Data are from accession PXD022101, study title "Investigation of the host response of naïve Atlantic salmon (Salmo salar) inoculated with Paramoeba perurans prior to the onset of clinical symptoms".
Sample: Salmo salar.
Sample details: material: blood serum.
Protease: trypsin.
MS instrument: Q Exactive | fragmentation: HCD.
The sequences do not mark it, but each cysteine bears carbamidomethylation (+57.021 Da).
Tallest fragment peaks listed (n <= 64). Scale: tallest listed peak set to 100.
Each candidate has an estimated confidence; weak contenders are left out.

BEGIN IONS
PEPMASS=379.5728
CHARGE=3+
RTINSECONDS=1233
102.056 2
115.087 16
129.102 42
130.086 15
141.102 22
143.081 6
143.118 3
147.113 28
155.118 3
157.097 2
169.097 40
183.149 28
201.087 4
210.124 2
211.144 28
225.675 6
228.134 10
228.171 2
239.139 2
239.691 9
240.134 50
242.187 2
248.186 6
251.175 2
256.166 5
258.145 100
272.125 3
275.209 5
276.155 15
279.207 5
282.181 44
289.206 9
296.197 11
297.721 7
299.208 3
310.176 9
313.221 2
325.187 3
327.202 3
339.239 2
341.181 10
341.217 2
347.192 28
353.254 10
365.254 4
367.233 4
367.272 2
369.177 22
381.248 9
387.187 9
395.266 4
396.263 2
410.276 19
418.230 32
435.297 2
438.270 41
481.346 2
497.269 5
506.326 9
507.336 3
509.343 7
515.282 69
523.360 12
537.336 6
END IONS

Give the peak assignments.
147.11 = y1, 276.16 = y2, 347.19 = y3, 418.23 = y4, 515.28 = y5, 258.15 = y5 2+, 242.19 = b2, 339.24 = b3, 523.36 = b5, 129.10 = y1-H2O, 130.09 = y1-NH3, 497.27 = y5-H2O, 435.30 = b4-NH3, 240.13 = internal PAA, 272.13 = internal AAE, 282.18 = internal PLA, 369.18 = internal PAAE, 381.25 = internal PLAV, 410.28 = internal KPLA, 102.06 = E immonium

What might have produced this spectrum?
{"IKPLAVPAAEK": "99%"}

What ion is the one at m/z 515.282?
At m/z 515.282: y5, corresponding to the last 5 residues (PAAEK), charge 1+.

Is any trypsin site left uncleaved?
Zero missed sites.

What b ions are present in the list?
b2, b3 and b5.

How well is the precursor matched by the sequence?
m/z calculated: 379.5728. Resulting error: +0.1 ppm.